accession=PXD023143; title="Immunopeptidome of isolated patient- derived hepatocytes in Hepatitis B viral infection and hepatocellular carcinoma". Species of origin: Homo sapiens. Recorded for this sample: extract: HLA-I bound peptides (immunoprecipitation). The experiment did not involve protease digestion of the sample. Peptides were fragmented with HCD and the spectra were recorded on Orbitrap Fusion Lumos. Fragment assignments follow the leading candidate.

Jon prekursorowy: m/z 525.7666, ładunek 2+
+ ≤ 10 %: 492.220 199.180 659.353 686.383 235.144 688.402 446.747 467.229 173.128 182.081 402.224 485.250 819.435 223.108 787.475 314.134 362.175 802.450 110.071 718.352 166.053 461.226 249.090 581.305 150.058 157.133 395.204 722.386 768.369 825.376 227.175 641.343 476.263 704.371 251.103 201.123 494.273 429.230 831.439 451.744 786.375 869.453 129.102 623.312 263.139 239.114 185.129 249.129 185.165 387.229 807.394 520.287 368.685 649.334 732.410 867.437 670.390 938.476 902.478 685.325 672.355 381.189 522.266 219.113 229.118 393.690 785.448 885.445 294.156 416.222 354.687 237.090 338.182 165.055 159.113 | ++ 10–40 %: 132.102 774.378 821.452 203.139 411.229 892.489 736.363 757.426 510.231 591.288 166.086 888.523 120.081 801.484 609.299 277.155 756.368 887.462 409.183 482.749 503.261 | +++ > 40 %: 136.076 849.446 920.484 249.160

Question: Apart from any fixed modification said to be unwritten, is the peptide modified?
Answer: No, none.

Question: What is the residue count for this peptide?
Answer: A total of 9 residues.

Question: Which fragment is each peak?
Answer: 166.09: y1 +F; 503.26: y4 +HTV; 659.35: y6 +GV; 774.38: y7 +D; 887.46: y8 +L; 277.16: b2 +YL; 685.33: b6; 786.38: b7 +T; 393.69: b7^2+; 885.45: b8 +V; 485.25: y4-H2O; 641.34: y6-H2O; 756.37: y7-H2O; 869.45: y8-H2O; 768.37: b7-H2O; 867.44: b8-H2O; 249.16: a2; 294.16: GVH internal; 338.18: VHT internal; 395.20: GVHT internal; 409.18: DGVH internal; 110.07: immonium H; 120.08: immonium F; 136.08: immonium Y

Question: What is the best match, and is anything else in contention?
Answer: YLDGVHTVF, probability 99%
Likely co-fragmented peptide: YSLRESLAL, charge 2, m/z 526.29; its peaks: 132.10: y1; 203.14: y2; 251.10: b2; 520.29: b4; 649.33: b5; 688.40: y6; 736.36: b6; 801.48: y7; 849.45: b7; 920.48: b8